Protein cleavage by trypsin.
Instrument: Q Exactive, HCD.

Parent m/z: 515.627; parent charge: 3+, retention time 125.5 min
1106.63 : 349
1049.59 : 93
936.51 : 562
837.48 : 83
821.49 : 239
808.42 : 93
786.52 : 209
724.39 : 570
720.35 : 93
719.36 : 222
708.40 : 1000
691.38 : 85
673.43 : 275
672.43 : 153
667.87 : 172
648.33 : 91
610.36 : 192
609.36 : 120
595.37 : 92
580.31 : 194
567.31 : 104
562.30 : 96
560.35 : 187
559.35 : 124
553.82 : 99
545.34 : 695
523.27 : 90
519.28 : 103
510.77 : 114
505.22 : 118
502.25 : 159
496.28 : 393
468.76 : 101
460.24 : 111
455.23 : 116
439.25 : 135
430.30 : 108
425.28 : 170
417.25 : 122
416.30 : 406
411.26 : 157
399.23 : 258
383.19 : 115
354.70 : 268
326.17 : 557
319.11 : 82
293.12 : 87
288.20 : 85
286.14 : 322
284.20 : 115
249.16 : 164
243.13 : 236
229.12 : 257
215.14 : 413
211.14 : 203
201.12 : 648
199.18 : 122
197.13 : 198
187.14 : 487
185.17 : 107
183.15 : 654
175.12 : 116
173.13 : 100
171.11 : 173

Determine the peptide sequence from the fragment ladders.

The 3+ precursor at m/z 515.627 corresponds to a neutral mass of 1543.859 Da.

Start at 19.018 (water plus a proton) and follow the y series from the C-terminus:
y? 416.30: +397.28 = an open gap
y? 545.34: +129.04 = E
y? 708.40: +163.06 = Y
y? 821.49: +113.09 = L/I
y? 936.51: +115.02 = D
y? 1049.59: +113.08 = L/I
Intact peptide (MH+) less the final y ion: 495.28 = an open gap

b ions: N-terminus first, starting mass one proton (1.007):
b2 211.14: +210.13 = a gap, perhaps L/I + P
b3 326.17: +115.03 = D
b4 439.25: +113.08 = L/I
b5 496.28: +57.03 = G
b6 609.36: +113.08 = L/I
b7 724.39: +115.03 = D
b8 837.48: +113.09 = L/I

Putting the steps together: (210.13 Da)DLGLDLYE(397.28 Da). This is not a full sequence. Any L could be I.

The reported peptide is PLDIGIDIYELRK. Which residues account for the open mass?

210.13 = PL (calculated 210.137)
397.28 = LRK (calculated 397.280)
The peptide's calculated mass is 1543.861 Da.

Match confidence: 99%
Peak identities: 171.11 (int IG) | 183.15 (a2) | 201.12 (int LD-CO) | 211.14 (b2) | 215.14 (int EL-CO) | 229.12 (int LD) | 243.13 (int EL) | 284.20 (int IGI) | 286.14 (int DIG) | 326.17 (b3) | 354.70 (y5^2) | 399.23 (int LDIG) | 411.26 (y6^2) | 416.30 (y3) | 439.25 (b4) | 460.24 (y7-NH3^2) | 468.76 (y7^2) | 496.28 (b5) | 519.28 (int IYEL) | 545.34 (y4) | 553.82 (y9^2) | 562.30 (int YELR) | 609.36 (b6) | 610.36 (y10^2) | 667.87 (y11^2) | 691.38 (y5-NH3) | 708.40 (y5) | 724.39 (b7) | 821.49 (y6) | 837.48 (b8) | 936.51 (y7) | 1049.59 (y8) | 1106.63 (y9)